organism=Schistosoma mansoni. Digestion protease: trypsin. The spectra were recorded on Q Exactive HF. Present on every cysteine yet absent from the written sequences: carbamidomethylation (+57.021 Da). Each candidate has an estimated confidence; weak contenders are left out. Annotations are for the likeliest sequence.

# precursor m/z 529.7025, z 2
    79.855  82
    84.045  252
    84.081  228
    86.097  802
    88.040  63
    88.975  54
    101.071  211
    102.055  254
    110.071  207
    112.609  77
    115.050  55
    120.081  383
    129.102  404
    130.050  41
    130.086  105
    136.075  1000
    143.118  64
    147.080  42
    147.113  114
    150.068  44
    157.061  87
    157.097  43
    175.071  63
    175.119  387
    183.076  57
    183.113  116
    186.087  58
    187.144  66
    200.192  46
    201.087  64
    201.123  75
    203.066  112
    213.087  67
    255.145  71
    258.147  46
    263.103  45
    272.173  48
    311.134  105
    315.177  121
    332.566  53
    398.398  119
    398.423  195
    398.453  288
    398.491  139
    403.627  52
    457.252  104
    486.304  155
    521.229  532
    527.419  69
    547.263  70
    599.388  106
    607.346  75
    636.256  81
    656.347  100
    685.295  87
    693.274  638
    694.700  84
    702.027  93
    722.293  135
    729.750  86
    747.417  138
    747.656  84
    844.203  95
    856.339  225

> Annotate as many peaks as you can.
y1 +R 175.119
y3 +WC 521.229
y4 +D 636.256
y5 +G 693.274
y6 +Y 856.339
b2 +SD 203.066
a2 175.071
imm(D) 88.040
imm(Y) 136.075

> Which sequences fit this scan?
SDYGDWCR
P(correct): 99%

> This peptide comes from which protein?
Tyrosinase_Cu-bd domain-containing protein (A0A5K4F665), residues 2289 to 2296 (shared; other genes: 1).

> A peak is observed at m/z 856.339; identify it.
The annotation at m/z 856.339 is y6, which stands for the last 6 residues (YGDWCR), charge 1+.

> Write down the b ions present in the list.
b2.